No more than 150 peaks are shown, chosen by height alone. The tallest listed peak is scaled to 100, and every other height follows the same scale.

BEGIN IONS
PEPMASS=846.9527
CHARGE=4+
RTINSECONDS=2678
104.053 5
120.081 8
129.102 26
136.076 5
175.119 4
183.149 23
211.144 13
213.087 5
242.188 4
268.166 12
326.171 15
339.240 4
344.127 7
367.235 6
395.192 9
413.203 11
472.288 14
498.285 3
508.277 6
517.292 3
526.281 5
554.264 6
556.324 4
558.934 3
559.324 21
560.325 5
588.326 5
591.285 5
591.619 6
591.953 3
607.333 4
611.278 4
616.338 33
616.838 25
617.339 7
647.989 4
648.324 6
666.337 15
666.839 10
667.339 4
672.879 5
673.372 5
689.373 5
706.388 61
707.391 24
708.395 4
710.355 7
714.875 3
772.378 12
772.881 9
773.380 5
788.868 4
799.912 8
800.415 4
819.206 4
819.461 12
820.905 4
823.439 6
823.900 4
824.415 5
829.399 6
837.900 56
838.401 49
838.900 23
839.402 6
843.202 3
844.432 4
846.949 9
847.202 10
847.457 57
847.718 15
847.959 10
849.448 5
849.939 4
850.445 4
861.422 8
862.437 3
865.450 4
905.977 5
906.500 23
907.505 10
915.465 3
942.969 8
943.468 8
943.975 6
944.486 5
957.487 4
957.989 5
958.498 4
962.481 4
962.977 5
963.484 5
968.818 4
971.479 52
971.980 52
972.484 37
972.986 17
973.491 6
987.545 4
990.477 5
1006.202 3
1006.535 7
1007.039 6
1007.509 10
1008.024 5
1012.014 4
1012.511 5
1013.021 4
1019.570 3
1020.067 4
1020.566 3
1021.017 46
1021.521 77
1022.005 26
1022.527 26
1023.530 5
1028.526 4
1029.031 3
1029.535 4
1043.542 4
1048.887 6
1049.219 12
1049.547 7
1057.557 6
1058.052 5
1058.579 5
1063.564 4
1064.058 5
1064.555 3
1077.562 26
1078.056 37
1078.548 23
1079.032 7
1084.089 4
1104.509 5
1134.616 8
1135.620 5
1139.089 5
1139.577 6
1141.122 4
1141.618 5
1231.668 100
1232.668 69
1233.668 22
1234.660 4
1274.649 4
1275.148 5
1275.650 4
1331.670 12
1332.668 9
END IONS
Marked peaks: 104.05 (immonium M) | 120.08 (immonium F) | 129.10 (a2) | 175.12 (y1) | 183.15 (int PI-CO) | 211.14 (int PI) | 213.09 (int PD) | 268.17 (int PIG) | 326.17 (int PID) | 344.13 (int PDM) | 367.24 (int PIGV) | 413.20 (int PIDS) | 472.29 (y4) | 517.29 (b5) | 554.26 (int PDMPI) | 558.93 (b16(3+)) | 559.32 (y5) | 560.33 (y5+i) | 588.33 (b6) | 591.29 (b17(3+)) | 591.62 (b17(3+)+i) | 591.95 (b17(3+)+2i) | 607.33 (y11-H2O(2+)) | 616.34 (y11(2+)) | 616.84 (y11(2+)+i) | 617.34 (y11(2+)+2i) | 647.99 (b19(3+)) | 648.32 (b19(3+)+i) | 666.34 (b13(2+)) | 666.84 (b13(2+)+i) | 667.34 (b13(2+)+2i) | 672.88 (y12(2+)) | 689.37 (b7) | 706.39 (y6) | 707.39 (y6+i) | 708.40 (y6+2i) | 772.38 (b15(2+)) | 772.88 (b15(2+)+i) | 773.38 (b15(2+)+2i) | 837.90 (b16(2+)) | 838.40 (b16(2+)+i) | 838.90 (b16(2+)+2i) | 839.40 (b16(2+)+3i) | 846.95 (p(4+)) | 847.20 (p(4+)+i) | 861.42 (b9) | 906.50 (y8) | 907.51 (y8+i) | 942.97 (b18(2+)) | 943.47 (b18(2+)+i) | 943.98 (b18(2+)+2i) | 962.48 (b19-H2O(2+)) | 962.98 (b19-H2O(2+)+i) | 963.48 (b19-H2O(2+)+2i) | 971.48 (b19(2+)) | 971.98 (b19(2+)+i) | 972.48 (b19(2+)+2i) | 972.99 (b19(2+)+3i) | 1012.01 (b20-H2O(2+)) | 1012.51 (b20-H2O(2+)+i) | 1013.02 (b20-H2O(2+)+2i) | 1021.02 (b20(2+)) | 1021.52 (y9) | 1022.53 (y9+i) | 1023.53 (y9+2i) | 1077.56 (b21(2+)) | 1078.06 (b21(2+)+i) | 1104.51 (b11) | 1134.62 (y10) | 1135.62 (y10+i) | 1231.67 (y11) | 1232.67 (y11+i) | 1233.67 (y11+2i) | 1274.65 (b25-H2O(2+)) | 1275.15 (b25-H2O(2+)+i) | 1275.65 (b25-H2O(2+)+2i) | 1331.67 (b13) | 1332.67 (b13+i)
Possible sequences: {"VGRGFATGDENKVPDMPIGVIPIDSIFSPVTR": 0.90}
Monoisotopic mass: 3383.7548 Da; Mass error: +7.9 ppm; Explained intensity: 74%; Bond coverage: 20 of 31

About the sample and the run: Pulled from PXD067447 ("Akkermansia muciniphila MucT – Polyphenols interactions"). The material is from Akkermansia muciniphila ATCC BAA-835. The sample: strain: MucT (ATCC BAA-835); material: cells; medium: basal medium; treatment: vehicle control; time: 21 h. The protein sample was treated with trypsin for digestion. Precursors were fragmented using HCD; instrument: Orbitrap Exploris 480.